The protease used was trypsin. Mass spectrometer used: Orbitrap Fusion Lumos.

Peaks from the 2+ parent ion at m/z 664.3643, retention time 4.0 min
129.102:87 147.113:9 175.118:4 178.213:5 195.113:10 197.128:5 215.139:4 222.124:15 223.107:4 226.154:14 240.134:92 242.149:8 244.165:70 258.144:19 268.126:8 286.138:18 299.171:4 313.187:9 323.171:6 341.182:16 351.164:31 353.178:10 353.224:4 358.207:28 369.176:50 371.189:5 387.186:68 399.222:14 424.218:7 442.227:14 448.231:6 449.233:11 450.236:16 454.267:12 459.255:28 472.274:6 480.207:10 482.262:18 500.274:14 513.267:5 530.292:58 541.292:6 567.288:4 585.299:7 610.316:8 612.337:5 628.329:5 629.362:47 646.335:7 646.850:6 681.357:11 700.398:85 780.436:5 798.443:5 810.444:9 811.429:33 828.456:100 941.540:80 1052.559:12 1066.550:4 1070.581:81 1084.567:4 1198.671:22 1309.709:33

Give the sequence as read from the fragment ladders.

Taking the precursor at m/z 664.3643 with its charge of 2+, we get a neutral mass of 1326.714 Da.

Reading the y ions from the C-terminus, with water plus a proton (19.018) as the start:
y1 147.113: +128.095 = K
y2 244.165: +97.052 = P
y3 358.207: +114.042 = N
y4 459.255: +101.048 = T
y5 530.292: +71.037 = A
y6 629.362: +99.070 = V
y7 700.398: +71.036 = A
y8 828.456: +128.058 = Q
y9 941.540: +113.084 = L/I
y10 1070.581: +129.041 = E
y11 1198.671: +128.090 = K
Difference between MH+ and the last y ion: 129.05 = E

b ladder as read from the N-terminus, with a proton (1.007) as the base:
b2 258.144: +257.137 = a gap that fits E + K, or R + T (order open)
b3 387.186: +129.042 = E
b4 500.274: +113.088 = L/I
b5 628.329: +128.055 = Q
b ion 1084.567: +456.238 = a gap, left open
What is left from the last b ion to MH+ less water: 225.14 = a gap that fits K + P (order open)

The peptide matched here is EKEIQAVATNPK; its mass is calculated as 1326.714 Da. Note that the steps do not separate L from I.

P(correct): 99%
Peak annotations: 129.10 (y1-H2O), 147.11 (y1), 226.15 (y2-H2O), 240.13 (b2-H2O), 242.15 (IQ internal), 244.17 (y2), 258.14 (b2), 299.17 (QAV internal), 313.19 (IQA internal), 341.18 (y3-NH3), 358.21 (y3), 369.18 (b3-H2O), 371.19 (EIQ internal), 387.19 (b3), 442.23 (y4-NH3), 459.26 (y4), 472.27 (a4), 482.26 (b4-H2O), 500.27 (b4), 513.27 (y5-NH3), 530.29 (y5), 610.32 (b5-H2O), 612.34 (y6-NH3), 628.33 (b5), 629.36 (y6), 681.36 (b6-H2O), 700.40 (y7), 810.44 (y8-H2O), 811.43 (y8-NH3), 828.46 (y8), 941.54 (y9), 1066.55 (b10-H2O), 1070.58 (y10), 1084.57 (b10), 1198.67 (y11)